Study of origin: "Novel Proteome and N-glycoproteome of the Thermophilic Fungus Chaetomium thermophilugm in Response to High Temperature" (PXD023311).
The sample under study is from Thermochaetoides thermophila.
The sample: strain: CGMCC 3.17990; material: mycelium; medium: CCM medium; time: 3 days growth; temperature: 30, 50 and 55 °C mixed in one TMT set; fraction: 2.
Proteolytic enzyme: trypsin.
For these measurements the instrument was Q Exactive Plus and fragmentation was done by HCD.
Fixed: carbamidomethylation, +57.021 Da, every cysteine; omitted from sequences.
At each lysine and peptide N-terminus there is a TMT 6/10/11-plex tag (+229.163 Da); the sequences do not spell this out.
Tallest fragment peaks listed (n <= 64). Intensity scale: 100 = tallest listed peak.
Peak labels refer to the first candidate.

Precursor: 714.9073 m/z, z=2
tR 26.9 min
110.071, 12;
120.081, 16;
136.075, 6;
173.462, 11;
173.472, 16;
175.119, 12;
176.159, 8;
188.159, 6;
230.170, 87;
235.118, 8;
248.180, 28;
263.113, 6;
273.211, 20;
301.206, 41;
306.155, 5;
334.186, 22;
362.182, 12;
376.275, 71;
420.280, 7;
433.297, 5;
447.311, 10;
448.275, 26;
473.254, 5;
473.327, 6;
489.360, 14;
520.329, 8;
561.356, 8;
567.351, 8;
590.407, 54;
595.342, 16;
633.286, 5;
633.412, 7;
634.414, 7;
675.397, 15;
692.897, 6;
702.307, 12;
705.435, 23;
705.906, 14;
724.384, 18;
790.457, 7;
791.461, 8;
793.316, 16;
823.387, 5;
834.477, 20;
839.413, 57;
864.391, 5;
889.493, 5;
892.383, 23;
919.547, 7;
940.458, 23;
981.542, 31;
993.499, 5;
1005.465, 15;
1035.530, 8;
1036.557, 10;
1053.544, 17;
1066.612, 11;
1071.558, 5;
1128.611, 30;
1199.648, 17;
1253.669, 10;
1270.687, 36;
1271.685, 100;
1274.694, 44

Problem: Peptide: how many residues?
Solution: 8 amino acid residues.

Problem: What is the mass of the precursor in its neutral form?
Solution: Subtract 1.00728 from the m/z and multiply the result by 2: 1427.800 Da.

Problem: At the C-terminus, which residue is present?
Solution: Lysine (K).

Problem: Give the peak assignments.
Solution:
376.275 → y1 +K
489.360 → y2 +I
590.407 → y3 +T
705.435 → y4 +N(deam)
834.477 → y5 +E
981.542 → y6 +F
1128.611 → y7 +F
301.206 → b1 +A
448.275 → b2 +F
595.342 → b3 +F
724.384 → b4 +E
839.413 → b5 +N(deam)
940.458 → b6 +T
1053.544 → b7 +I
1035.530 → b7-H2O
273.211 → a1
420.280 → a2
567.351 → a3
705.906 → parent-H2O++
120.081 → imm(F)
230.170 → cleaved tag

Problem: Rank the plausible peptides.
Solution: AFFEN(deam)TIK, probability 99%

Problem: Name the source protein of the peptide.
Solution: NADP-dependent oxidoreductase domain-containing protein (CTHT_0073980, G0SI00, Chaetomium thermophilum), residues 252 to 259.

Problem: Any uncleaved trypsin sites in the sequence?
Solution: Missed sites: 0.

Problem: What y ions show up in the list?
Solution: y1, y2, y3, y4, y5, y6 and y7.